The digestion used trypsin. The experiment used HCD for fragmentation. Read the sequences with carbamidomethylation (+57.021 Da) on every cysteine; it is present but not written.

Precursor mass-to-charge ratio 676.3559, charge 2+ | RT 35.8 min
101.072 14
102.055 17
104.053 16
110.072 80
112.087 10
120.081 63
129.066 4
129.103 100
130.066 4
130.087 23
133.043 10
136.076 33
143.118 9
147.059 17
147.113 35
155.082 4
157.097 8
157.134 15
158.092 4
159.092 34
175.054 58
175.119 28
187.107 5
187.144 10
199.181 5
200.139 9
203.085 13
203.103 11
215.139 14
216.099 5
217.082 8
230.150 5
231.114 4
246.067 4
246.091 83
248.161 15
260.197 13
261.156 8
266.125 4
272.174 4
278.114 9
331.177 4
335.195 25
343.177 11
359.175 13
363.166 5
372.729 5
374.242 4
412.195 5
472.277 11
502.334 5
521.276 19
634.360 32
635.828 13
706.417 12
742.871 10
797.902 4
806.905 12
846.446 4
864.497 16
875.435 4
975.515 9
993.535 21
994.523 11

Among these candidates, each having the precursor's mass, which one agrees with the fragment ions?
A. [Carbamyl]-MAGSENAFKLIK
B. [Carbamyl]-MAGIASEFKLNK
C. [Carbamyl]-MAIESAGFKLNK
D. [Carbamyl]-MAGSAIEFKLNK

C. Matches (b and y ions) = 4 for A, 6 for B, 10 for C and 6 for D.

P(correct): 99%
Explained peaks: 129.103 (y1-H2O); 246.091 (b2); 120.081 (immonium F); 175.054 (b1); 147.113 (y1); 130.087 (y1-NH3); 993.535 (y9); 147.059 (a1); 102.055 (immonium E); 104.053 (immonium M); 864.497 (y8); 359.175 (b3); 706.417 (y6); 975.515 (y9-H2O); 261.156 (y2); 363.166 (internal SAGF); 502.334 (y4); 216.099 (internal SAG); 331.177 (a3); 374.242 (y3)